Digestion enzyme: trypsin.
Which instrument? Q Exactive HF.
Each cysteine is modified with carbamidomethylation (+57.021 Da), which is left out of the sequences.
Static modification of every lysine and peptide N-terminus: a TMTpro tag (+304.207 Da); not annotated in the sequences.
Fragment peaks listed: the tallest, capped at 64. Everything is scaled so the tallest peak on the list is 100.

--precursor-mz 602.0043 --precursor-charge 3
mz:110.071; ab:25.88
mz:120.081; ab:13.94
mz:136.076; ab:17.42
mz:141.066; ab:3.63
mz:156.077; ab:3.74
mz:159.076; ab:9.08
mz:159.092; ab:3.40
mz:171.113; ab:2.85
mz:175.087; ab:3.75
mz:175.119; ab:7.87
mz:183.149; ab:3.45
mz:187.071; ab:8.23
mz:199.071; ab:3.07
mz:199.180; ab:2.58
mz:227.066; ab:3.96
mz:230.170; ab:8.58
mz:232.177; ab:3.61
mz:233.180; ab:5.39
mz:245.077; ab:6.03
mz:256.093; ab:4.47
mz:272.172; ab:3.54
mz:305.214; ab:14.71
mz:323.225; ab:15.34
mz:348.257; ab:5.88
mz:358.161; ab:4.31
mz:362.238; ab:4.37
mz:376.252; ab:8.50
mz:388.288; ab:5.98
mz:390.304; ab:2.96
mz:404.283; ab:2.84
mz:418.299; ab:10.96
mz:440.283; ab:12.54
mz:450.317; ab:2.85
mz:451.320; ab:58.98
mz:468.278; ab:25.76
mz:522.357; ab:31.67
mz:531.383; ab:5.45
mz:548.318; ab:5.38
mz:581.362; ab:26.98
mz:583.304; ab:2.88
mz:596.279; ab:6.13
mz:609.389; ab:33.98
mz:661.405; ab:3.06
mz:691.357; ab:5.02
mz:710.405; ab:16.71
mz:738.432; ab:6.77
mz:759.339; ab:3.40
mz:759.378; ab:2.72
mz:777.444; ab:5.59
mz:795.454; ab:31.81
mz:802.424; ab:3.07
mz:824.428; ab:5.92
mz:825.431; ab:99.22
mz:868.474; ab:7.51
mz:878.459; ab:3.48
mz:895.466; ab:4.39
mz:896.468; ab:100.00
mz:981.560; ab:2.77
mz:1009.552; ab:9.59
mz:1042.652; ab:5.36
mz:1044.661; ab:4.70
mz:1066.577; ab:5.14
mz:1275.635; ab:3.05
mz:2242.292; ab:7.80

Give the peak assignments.
451.320,y1
522.357,y2
609.389,y3
738.432,y4
795.454,y5
468.278,b1
581.362,b2
710.405,b3
825.431,b4
896.468,b5
1009.552,b6
1066.577,b7
777.444,y5-H2O
878.459,b5-H2O
440.283,a1
868.474,a5
981.560,a6
141.066,internal-SA-H2O
159.076,internal-SA
171.113,internal-IG
187.071,internal-DA
227.066,internal-ED-H2O
245.077,internal-ED
358.161,internal-IED
136.076,Y immonium
305.214,whole tag

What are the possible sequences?
YIEDAIGESAK, probability 0.99